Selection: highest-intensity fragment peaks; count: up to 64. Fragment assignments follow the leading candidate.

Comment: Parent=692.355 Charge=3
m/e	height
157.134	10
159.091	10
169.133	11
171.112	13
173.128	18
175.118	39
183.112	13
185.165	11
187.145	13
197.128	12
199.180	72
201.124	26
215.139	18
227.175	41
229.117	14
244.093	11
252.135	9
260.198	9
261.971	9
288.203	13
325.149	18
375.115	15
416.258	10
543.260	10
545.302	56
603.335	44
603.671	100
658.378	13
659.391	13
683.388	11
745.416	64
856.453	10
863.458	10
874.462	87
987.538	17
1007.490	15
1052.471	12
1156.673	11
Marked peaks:
- y1, 175.118
- y2, 288.203
- y3, 416.258
- y4, 545.302
- y5, 658.378
- y6, 745.416
- y7, 874.462
- y8, 987.538
- b2, 227.175
- y7-18, 856.453
- a2, 199.180
- int. LS-28, 173.128
- int. LS-18, 183.112
- int. TI-28, 187.145
- int. TI-18, 197.128
- int. LS, 201.124
- int. TI, 215.139
- int. DL, 229.117
- int. SGDD, 375.115
Sequence: LLSGDDLEGSTIESIEQLR
Confidence in the match: firm
Formula: C87H147N23O35
Monoisotopic mass: 2074.0430 Da
Share of listed intensity explained: 62%
Cleavages seen: 9 of 18
Protein match: Signal recognition particle subunit SRP68 (TRIADDRAFT_52953, B3RMW7)
Position in protein: 452-470
Neutral mass: 2074.043 Da

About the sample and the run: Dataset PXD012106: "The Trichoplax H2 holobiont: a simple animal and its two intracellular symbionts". Sample origin: Trichoplax sp. H2. Sample details: material: whole animals. Enzymatic digestion was performed using trypsin. Instrument = Q Exactive; fragmentation = HCD.